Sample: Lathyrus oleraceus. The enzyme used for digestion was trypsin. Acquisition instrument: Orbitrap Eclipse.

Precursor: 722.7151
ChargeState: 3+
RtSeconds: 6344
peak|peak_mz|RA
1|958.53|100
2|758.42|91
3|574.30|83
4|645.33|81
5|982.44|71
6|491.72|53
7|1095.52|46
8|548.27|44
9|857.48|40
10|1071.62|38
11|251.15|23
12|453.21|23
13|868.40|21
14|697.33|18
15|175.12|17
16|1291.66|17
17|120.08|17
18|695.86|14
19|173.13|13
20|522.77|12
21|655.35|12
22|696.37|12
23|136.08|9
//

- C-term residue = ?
  Arginine, i.e. R.

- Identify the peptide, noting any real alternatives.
  HLSDPFGNNLLTVIAGNVER - 0.99

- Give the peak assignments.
  120.08 imm(F), 175.12 y1, 251.15 b2, 453.21 b4, 491.72 b9^2+, 548.27 b10^2+, 574.30 y5, 645.33 y6, 695.86 b13-H2O^2+, 697.33 b6, 758.42 y7, 857.48 y8, 868.40 b8, 958.53 y9, 982.44 b9, 1071.62 y10, 1095.52 b10